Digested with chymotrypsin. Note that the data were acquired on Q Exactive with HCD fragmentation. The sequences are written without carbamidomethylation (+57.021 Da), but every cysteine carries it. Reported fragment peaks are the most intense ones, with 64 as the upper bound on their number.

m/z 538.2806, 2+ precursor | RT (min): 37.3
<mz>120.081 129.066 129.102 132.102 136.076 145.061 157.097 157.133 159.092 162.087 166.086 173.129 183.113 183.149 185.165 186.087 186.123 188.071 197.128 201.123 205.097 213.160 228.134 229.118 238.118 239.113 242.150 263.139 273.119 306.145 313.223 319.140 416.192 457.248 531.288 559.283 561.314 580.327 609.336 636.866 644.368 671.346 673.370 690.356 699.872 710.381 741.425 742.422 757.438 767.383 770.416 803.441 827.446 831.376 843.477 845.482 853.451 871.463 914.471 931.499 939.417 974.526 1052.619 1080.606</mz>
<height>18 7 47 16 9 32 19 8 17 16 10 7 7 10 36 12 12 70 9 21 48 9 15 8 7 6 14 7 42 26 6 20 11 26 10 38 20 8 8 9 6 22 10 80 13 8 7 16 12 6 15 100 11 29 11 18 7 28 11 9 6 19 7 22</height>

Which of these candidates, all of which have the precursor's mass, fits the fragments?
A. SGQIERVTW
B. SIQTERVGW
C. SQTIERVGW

Option A, SGQIERVTW.

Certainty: secure
Annotated peaks:
- b_2, 145.061
- immonium W, 159.092
- internal VT-CO, 173.129
- internal VT-H2O, 183.113
- internal GQ, 186.087
- internal VT, 201.123
- y_1, 205.097
- internal QI, 242.150
- b_3, 273.119
- y_2, 306.145
- y_7-H2O++, 457.248
- y_4, 561.314
- b_6, 671.346
- y_5, 690.356
- a_7, 742.422
- b_7, 770.416
- y_6, 803.441
- b_8-H2O, 853.451
- b_8, 871.463
- y_7-NH3, 914.471
- y_7, 931.499